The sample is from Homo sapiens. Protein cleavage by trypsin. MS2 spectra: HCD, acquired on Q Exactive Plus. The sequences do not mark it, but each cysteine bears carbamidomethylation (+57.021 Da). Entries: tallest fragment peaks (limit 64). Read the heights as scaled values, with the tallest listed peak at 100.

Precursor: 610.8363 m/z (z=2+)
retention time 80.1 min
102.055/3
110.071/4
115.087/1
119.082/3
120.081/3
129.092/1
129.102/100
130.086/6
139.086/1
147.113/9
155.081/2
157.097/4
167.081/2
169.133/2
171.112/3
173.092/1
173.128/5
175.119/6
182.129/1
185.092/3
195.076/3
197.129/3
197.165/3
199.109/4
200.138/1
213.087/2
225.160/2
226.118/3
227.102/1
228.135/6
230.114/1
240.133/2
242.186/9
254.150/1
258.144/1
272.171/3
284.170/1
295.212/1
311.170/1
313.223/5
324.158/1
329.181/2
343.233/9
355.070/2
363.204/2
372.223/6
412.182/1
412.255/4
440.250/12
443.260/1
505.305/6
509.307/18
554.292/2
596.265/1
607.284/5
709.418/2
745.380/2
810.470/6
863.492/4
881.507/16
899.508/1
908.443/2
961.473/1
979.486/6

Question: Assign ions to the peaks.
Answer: y1-H2O 129.102, y1-NH3 130.086, y1 147.113, b2-NH3 225.160, b2 242.186, b3-H2O 295.212, b3 313.223, y3 343.233, y4-H3PO4 412.255, y10-H3PO4²⁺ 505.305, y5-H3PO4 509.307, y10²⁺ 554.292, y5 607.284, y7-H3PO4 709.418, y8-H3PO4 810.470, y9-H3PO4 881.507, y8 908.443, y9-H2O 961.473, y9 979.486

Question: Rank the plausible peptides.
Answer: LKATVTPS(ph)PVK
Confidence in the match: 99%

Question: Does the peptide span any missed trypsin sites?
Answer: 1, located after K2.

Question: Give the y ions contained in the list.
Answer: y1, y3, y5, y8, y9 and y10.

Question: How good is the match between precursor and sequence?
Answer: Computed m/z 610.8361, giving +0.3 ppm error.

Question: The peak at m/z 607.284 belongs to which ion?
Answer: m/z 607.284, ion y5, the last 5 residues (PSPVK), charge 1+.